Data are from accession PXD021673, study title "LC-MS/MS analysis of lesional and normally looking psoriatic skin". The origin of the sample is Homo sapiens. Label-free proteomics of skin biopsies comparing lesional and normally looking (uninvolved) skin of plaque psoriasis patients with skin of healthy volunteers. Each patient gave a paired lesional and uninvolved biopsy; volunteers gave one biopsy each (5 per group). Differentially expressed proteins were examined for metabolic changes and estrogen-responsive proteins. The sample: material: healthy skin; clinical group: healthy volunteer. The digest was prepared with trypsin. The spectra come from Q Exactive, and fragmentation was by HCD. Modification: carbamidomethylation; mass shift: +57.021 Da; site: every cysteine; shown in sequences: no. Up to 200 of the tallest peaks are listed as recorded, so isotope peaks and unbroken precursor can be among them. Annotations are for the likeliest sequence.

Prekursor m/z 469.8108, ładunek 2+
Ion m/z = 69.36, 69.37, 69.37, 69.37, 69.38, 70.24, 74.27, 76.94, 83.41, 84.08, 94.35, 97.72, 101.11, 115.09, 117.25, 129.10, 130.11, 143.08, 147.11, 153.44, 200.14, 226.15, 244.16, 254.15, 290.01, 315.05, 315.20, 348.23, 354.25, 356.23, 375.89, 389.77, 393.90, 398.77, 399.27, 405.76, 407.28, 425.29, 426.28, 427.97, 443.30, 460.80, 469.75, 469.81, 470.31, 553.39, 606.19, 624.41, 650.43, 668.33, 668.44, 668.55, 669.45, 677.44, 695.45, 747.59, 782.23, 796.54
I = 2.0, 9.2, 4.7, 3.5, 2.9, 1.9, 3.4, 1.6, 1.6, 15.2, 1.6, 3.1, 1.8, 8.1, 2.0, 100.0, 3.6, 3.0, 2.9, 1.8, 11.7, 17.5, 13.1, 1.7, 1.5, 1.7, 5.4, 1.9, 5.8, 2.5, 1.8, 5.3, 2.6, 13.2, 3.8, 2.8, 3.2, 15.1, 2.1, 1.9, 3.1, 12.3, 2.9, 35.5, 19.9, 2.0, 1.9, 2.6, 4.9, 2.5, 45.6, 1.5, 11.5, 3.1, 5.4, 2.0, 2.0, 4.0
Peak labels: y1 at 147.11, y2 at 244.16, y3 at 315.20, y4 at 443.30, y6 at 668.44, y7 at 796.54, y7 2+ at 398.77, b2 at 143.08, b6 at 624.41, b7 at 695.45, b7 2+ at 348.23, y1-H2O at 129.10, y2-H2O at 226.15, y4-H2O at 425.29, b3-NH3 at 254.15, b7-H2O at 677.44, a2 at 115.09, precursor-H2O 2+ at 460.80, precursor 2+ at 469.81, int(KPK) at 354.25, Imm-K-NH3 at 84.08, Imm-K at 101.11, y1-H2O M+1 at 130.11, y7 2+ M+1 at 399.27, precursor 2+ M+1 at 470.31, y6 M+1 at 669.45
Peptide call: AAKPKKAPK
Probability: 0.99
Monoisotopic mass: 937.6073 Da; Mass error: -0.3 ppm; Share of listed intensity explained: 79%; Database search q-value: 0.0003; Source protein: Histone H1.4 (H1-4, P10412); Order not shown by the fragments: P4-K5